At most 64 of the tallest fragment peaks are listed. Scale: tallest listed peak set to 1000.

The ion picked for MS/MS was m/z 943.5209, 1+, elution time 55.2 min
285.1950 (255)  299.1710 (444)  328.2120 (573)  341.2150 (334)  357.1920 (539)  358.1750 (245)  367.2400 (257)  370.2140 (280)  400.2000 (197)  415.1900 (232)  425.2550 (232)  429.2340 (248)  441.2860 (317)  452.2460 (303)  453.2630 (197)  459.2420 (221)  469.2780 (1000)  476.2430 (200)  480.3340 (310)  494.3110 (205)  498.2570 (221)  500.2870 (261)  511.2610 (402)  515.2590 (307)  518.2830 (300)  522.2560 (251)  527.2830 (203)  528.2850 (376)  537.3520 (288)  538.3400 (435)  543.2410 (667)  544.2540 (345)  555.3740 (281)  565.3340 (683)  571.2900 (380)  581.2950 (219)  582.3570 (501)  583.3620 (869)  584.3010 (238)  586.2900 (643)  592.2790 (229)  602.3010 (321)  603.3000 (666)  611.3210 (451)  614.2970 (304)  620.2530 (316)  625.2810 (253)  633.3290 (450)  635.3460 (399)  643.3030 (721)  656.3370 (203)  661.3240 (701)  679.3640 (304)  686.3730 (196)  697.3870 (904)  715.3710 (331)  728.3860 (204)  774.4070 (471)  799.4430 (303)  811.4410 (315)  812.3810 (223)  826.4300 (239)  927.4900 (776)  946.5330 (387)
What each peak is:
299.1710 → internal IGQ
341.2150 → b4
441.2860 → a5
452.2460 → b5-17
469.2780 → b5
565.3340 → b6-17
582.3570 → b6
603.3000 → y5
643.3030 → y6-17
679.3640 → b7-18
697.3870 → b7
826.4300 → b8
Interpretation: GLIGQLDEV, confident, 99%
Modified residues: none | Precursor mass error: +12.1 ppm | Explained intensity: 27% | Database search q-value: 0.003 | Protein: BAG family molecular chaperone regulator 5 (BAG5, Q9UL15) | Protein positions: 312-320 | Protein's organism: Homo sapiens

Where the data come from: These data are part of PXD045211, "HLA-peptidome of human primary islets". Taxonomy: Homo sapiens. Sample conditions: material: pancreatic islets; clinical group: non-diabetic donor; treatment: none (untreated); extract: HLA class I-bound peptides (W6/32 immunoprecipitation). The peptides under study were measured in the absence of a protease digestion step. The mass spectrometer was timsTOF SCP.